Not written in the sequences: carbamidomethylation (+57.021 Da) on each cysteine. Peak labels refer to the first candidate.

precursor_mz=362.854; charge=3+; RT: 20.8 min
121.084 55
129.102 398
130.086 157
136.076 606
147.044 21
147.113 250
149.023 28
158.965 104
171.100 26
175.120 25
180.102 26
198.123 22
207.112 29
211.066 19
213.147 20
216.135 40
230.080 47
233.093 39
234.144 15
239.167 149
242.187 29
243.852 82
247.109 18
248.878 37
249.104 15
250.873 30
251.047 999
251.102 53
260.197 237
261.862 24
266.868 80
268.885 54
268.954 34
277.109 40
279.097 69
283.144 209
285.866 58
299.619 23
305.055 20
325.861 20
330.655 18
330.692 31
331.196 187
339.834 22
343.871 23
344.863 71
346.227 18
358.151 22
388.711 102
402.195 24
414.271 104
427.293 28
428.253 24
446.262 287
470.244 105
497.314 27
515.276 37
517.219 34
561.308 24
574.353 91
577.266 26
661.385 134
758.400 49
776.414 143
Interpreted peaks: 129.102 = y1-H2O, 130.086 = y1-NH3, 136.076 = Imm-Y, 147.113 = y1, 198.123 = int. SK-H2O, 216.135 = int. SK, 242.187 = y2-H2O, 251.102 = int. YD-CO, 260.197 = y2, 279.097 = int. YD, 283.144 = a2, 331.196 = y6 2+, 388.711 = y7 2+, 402.195 = int. SKGE, 428.253 = y4-H2O, 446.262 = y4, 470.244 = y8 2+, 574.353 = y5, 661.385 = y6, 758.400 = y7-H2O, 776.414 = y7
Putative IDs:
#1 FYDSKGEIK (99%)
Chemical formula: C50H75N11O16
Cleavages seen: 7 of 8
Source protein: Multidrug resistance protein 2 (PF3D7_1447900, Q8IKZ6)
Organism: Plasmodium falciparum
Measured neutral mass: 1085.540 Da
Residues whose order the peaks leave open: G6-E7

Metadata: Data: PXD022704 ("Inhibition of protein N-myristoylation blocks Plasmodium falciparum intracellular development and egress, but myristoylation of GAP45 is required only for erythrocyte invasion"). Sampled organism(s): Plasmodium falciparum 3D7. Experimental condition: strain: 3D7; material: schizont-stage parasites (saponin-lysed infected erythrocytes); treatment: vehicle (DMSO); time: 11 hours labelling, 34 to 45 hours post-invasion; medium: RPMI 1640 with Albumax II; extract: YnMyr-labelled proteins, neutravidin enriched. The sample was digested using trypsin. Source instrument: Q Exactive.